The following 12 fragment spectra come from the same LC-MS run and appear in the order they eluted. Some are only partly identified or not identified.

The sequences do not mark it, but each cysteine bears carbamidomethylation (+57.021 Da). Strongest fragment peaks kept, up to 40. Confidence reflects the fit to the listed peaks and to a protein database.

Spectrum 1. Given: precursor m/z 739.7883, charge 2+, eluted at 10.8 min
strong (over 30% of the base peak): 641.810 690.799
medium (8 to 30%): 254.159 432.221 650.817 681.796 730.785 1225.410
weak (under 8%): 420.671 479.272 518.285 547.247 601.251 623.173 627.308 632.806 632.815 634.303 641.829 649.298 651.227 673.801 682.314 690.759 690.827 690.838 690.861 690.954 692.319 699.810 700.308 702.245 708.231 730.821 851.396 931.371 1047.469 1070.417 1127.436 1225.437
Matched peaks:
y3: 432.221
y4: 547.247
y10: 1225.410
b2: 254.159
y9-H3PO4: 1070.417
y10-H3PO4: 1127.436
b5-H3PO4: 479.272
parent-H3PO4++: 690.799
parent-H2O++: 730.785
Sequence: RPGS[+79.9663]VSS[+79.9663]TDQER, probability 20%; RPGS[+79.9663]VSST[+79.9663]DQER, probability 20%; RPGS[+79.9663]VS[+79.9663]STDQER, probability 20%; RPGSVS[+79.9663]S[+79.9663]TDQER, probability 10%
Positional isomers that this scan does not fully resolve.
Neutral mass: 1477.562 Da

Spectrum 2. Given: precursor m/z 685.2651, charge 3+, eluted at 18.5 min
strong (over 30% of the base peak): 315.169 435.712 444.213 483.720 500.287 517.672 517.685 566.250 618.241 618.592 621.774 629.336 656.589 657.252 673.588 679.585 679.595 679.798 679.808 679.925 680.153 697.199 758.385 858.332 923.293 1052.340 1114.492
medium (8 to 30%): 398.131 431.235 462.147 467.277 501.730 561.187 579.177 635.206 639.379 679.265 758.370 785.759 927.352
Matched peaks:
y4: 629.336
y4++: 315.169
y5: 758.385
y6++: 444.213
y7++: 501.730
y8++: 566.250
y12++: 858.332
y13+++: 618.241
b5: 697.199
b7: 923.293
b7++: 462.147
b8: 1052.340
y6-NH3++: 435.712
y9-H2O++: 621.774
b8-H2O++: 517.672
b12-H2O++: 785.759
parent-H2O+++: 679.265
parent-NH3+++: 679.585
parent-H2O+++ 13C: 679.595
Sequence: SNHY[+79.9663]DPEEDEEYYRK, probability 99%
Bonds covered: 8 of 14
Neutral mass: 2052.773 Da
Order not shown by the fragments: S1-N2, Y4-D5, P6-E7, Y12-K15

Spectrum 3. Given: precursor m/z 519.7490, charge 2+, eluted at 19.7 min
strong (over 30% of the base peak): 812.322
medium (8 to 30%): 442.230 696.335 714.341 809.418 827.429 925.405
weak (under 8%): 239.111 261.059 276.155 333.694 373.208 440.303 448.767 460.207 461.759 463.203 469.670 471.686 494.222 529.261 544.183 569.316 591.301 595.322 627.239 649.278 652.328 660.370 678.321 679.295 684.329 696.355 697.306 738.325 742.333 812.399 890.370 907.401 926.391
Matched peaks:
y2: 276.155
y3: 373.208
y5: 627.239
y7: 812.322
y8: 925.405
y8++: 463.203
y4-H3PO4: 442.230
y5-H3PO4: 529.261
y7-H3PO4: 714.341
y8-H3PO4: 827.429
y8-H2O: 907.401
Sequence: ILGQSS[+79.9663]PEK, probability 90%; ILGQS[+79.9663]SPEK, probability 5%
Positional isomers that this scan does not fully resolve.
Bonds covered: 5 of 8
Neutral mass: 1037.483 Da
Order not shown by the fragments: G3-Q4, S5-S6, E8-K9

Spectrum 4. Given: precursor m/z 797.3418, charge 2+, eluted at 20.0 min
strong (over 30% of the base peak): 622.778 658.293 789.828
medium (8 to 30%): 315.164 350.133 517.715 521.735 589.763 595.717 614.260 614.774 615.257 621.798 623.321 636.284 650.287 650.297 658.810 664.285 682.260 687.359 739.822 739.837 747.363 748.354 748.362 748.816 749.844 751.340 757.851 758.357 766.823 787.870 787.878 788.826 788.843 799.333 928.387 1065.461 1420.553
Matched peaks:
y4: 682.260
y9++: 622.778
y10++: 658.293
y11++: 739.822
b3: 350.133
y9-NH3++: 614.260
parent-H3PO4++: 748.354
parent-NH3++: 788.826
Sequence: DYAPPPRDY[+79.9663]TYR, probability 50%; DYAPPPRDYTY[+79.9663]R, probability 40%
Positional isomers that this scan does not fully resolve.
Neutral mass: 1592.669 Da

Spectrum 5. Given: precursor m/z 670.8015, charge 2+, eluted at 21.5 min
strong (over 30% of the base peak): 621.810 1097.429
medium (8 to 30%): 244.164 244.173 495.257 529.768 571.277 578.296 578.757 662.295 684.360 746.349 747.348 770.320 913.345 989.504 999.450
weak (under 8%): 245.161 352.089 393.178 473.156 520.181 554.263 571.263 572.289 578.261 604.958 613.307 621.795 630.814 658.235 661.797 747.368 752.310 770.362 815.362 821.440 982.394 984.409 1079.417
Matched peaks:
y2: 244.164
y5: 571.277
y6: 684.360
y9: 989.504
y9++: 495.257
y10++: 578.757
b3: 352.089
b5: 520.181
b7: 770.320
b9: 982.394
b10: 1097.429
y10-H3PO4++: 529.768
y11-H3PO4++: 578.296
b7-H2O: 752.310
b10-H3PO4: 999.450
b10-H2O: 1079.417
parent-H3PO4++: 621.810
parent-H2O++: 661.797
parent-NH3++: 662.295
internal-S[+79.9663]PAH: 473.156
Sequence: SPS[+79.9663]PAHLPDDPK, probability 99%
Bonds covered: 7 of 11
Neutral mass: 1339.588 Da
Order not shown by the fragments: S1-P2, P4-A5, P8-D9, P11-K12

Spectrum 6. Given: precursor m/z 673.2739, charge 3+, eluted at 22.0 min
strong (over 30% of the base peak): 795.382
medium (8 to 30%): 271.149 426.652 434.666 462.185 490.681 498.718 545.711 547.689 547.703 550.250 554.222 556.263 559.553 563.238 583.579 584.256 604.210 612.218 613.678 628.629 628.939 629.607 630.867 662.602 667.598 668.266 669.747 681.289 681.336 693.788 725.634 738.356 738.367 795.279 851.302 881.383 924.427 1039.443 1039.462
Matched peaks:
y6: 681.336
y7: 738.356
y8: 795.382
y9: 924.427
y10: 1039.443
y11++: 584.256
b9: 851.302
b11++: 547.703
b12++: 612.218
y14-NH3++: 681.289
b10-H3PO4: 881.383
b12-H3PO4++: 563.238
b15-H3PO4++: 693.788
parent-NH3+++: 667.598
internal-GGR: 271.149
Sequence: DGGRSS[+79.9663]PGGQDEGGFMAQGK, probability 75%; DGGRS[+79.9663]SPGGQDEGGFMAQGK, probability 15%
Positional isomers that this scan does not fully resolve.
Neutral mass: 2016.800 Da

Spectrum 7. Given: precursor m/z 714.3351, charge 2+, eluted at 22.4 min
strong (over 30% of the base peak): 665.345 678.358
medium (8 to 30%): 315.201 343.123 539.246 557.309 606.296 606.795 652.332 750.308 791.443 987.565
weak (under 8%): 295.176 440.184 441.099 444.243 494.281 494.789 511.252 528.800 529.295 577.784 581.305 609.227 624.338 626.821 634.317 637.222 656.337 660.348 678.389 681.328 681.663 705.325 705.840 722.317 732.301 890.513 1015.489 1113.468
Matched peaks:
y3: 315.201
y4: 444.243
y5: 581.305
y6: 678.358
y7: 791.443
y8: 890.513
y9: 987.565
y9++: 494.281
y10++: 577.784
y11++: 606.296
b4: 441.099
b6: 637.222
b7: 750.308
b10: 1113.468
y6-H2O: 660.348
y10-H3PO4++: 528.800
y11-H3PO4++: 557.309
b4-H3PO4: 343.123
b5-H3PO4: 440.184
b6-H3PO4: 539.246
b7-H3PO4: 652.332
b7-H2O: 732.301
b10-H3PO4: 1015.489
a6: 609.227
a7: 722.317
parent-H3PO4++: 665.345
parent-H2O++: 705.325
y11++ 13C: 606.795
Sequence: SEGS[+79.9663]PVLPHEPAK, probability 99%
Bonds covered: 9 of 12
Neutral mass: 1426.656 Da
Order not shown by the fragments: S1-E2, P11-K13

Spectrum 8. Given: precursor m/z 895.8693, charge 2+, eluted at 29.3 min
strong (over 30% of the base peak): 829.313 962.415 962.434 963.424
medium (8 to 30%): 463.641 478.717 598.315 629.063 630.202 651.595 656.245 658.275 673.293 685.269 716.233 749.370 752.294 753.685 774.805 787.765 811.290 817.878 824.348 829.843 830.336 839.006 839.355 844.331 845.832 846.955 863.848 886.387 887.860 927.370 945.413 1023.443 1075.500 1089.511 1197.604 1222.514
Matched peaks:
y6: 752.294
y8: 962.415
y9: 1075.500
b5: 716.233
b6: 829.313
b10++: 685.269
y8-NH3: 945.413
y13-NH3++: 829.843
b6-H2O: 811.290
Sequence: DKNDY[+79.9663]LPLY[+79.9663]SSSTK, probability 75%; DKNDY[+79.9663]LPLYSS[+79.9663]STK, probability 5%
Positional isomers that this scan does not fully resolve.
Neutral mass: 1789.724 Da

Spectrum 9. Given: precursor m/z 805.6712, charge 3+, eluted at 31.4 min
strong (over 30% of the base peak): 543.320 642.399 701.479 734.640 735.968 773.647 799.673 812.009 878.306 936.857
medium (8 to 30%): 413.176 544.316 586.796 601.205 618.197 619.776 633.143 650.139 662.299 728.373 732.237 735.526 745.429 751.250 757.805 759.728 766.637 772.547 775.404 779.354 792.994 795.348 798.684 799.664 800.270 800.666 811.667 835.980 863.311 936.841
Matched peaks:
y5: 543.320
y6: 642.399
b15++: 936.841
b6-NH3: 800.270
b14-H2O++: 878.306
parent-H2O+++: 799.673
Sequence: TRSY[+79.9663]DNLT[+79.9663]TACDNTVPLASR, probability 10%; TRSY[+79.9663]DNLTT[+79.9663]ACDNTVPLASR, probability 10%; TRS[+79.9663]Y[+79.9663]DNLTTACDNTVPLASR, probability 5%; T[+79.9663]RSY[+79.9663]DNLTTACDNTVPLASR, probability 5%
Positional isomers that this scan does not fully resolve.
Neutral mass: 2413.992 Da

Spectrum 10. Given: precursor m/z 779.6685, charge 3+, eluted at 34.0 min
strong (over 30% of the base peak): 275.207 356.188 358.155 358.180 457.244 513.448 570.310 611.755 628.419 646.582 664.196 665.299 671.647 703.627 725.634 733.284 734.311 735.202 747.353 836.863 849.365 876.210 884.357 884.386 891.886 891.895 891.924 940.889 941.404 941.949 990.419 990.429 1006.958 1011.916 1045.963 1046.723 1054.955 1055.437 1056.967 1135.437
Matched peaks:
y2: 275.207
y14++: 884.357
y15++: 940.889
y16++: 990.419
y17++: 1054.955
y17+++: 703.627
b3: 358.155
b5: 570.310
Sequence: DIEVLSEDTDY[+79.9663]EEDEVTKK, probability 60%; DIEVLSEDTDYEEDEVT[+79.9663]KK, probability 15%; DIEVLSEDT[+79.9663]DYEEDEVTKK, probability 5%; DIEVLS[+79.9663]EDTDYEEDEVTKK, probability 5%
Positional isomers that this scan does not fully resolve.
Neutral mass: 2335.984 Da

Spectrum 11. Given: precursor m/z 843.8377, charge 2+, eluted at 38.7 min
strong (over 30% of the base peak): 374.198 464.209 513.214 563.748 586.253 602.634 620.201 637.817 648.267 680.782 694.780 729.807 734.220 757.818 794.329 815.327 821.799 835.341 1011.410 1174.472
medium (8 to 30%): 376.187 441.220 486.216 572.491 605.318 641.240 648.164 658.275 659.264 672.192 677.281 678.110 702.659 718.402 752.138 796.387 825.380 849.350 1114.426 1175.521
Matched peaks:
y5: 605.318
y7: 1011.410
y8: 1174.472
y9++: 680.782
y11++: 757.818
y12++: 815.327
b5: 513.214
y6-NH3++: 376.187
parent-NH3++: 835.341
Sequence: GDGPWYY[+79.9663]YETIDK, probability 50%; GDGPWYYY[+79.9663]ETIDK, probability 45%
Positional isomers that this scan does not fully resolve.
Neutral mass: 1685.661 Da

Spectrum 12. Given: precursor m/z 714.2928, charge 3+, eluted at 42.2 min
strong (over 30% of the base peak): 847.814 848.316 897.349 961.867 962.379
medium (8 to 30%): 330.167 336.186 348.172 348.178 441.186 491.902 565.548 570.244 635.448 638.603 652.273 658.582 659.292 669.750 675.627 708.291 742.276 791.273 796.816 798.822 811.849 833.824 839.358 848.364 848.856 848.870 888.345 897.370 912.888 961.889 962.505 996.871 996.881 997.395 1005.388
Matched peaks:
y3: 348.178
b12++: 791.273
b13++: 847.814
b14++: 897.349
b15++: 961.867
b16++: 1005.388
y3-H2O: 330.167
b13-H3PO4++: 798.822
b14-H3PO4++: 848.364
b14-H2O++: 888.345
b15-H3PO4++: 912.888
b16-NH3++: 996.871
parent-H2O+++: 708.291
b13++ 13C: 848.316
b14-H3PO4++ 13C: 848.870
Sequence: SKHEEEEWT[+79.9663]DDDLVESL, probability 45%; S[+79.9663]KHEEEEWTDDDLVESL, probability 45%
Positional isomers that this scan does not fully resolve.
Neutral mass: 2139.857 Da

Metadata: organism=Homo sapiens. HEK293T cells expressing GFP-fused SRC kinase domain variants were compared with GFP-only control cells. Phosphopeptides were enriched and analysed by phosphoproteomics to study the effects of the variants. Lysate digested with EasyPep Mini kit; phosphopeptides enriched with High-Select TiO2 kit; LC-MS/MS. Digested with trypsin.